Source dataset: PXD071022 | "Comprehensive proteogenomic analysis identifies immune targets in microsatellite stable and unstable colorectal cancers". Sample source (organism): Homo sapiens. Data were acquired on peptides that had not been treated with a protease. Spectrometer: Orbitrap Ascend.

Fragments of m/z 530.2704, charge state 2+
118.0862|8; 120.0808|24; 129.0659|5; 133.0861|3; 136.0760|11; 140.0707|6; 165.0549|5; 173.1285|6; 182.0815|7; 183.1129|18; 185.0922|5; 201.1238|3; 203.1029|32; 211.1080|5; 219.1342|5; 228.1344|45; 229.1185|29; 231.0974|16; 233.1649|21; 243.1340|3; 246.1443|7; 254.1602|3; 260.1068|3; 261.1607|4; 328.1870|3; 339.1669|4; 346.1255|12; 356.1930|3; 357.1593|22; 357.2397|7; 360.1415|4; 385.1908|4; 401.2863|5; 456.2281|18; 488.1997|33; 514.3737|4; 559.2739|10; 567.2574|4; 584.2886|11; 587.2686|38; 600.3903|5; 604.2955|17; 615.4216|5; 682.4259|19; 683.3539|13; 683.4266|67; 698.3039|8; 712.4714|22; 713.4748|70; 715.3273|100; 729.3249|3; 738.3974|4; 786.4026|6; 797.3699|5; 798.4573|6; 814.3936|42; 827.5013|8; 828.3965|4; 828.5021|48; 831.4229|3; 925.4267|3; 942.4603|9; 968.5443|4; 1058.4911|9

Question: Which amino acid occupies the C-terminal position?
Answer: Residue: valine (V).

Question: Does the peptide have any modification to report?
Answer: No, nothing to report.

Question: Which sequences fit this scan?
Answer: MPMQVQVQV (0.99)

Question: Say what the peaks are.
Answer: 118.0862 y1 | 228.1344 y2-18 | 229.1185 y2-17 | 246.1443 y2 | 328.1870 y3-17 | 356.1930 internal QVQ | 357.1593 internal PMQ | 360.1415 b3 | 456.2281 internal PMQV | 488.1997 b4 | 559.2739 a5 | 584.2886 internal PMQVQ | 587.2686 b5 | 683.3539 internal PMQVQV | 698.3039 b6-17 | 715.3273 b6 | 786.4026 a7 | 797.3699 b7-17 | 814.3936 b7 | 925.4267 b8-17 | 942.4603 b8

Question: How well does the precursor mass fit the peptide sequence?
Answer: Theoretical m/z = 530.2699, thus error = +0.9 ppm.

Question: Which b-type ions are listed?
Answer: b3, b4, b5, b6, b7 and b8.

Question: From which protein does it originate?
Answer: Mucin-2 (MUC2, Q02817), residues 4666 to 4674.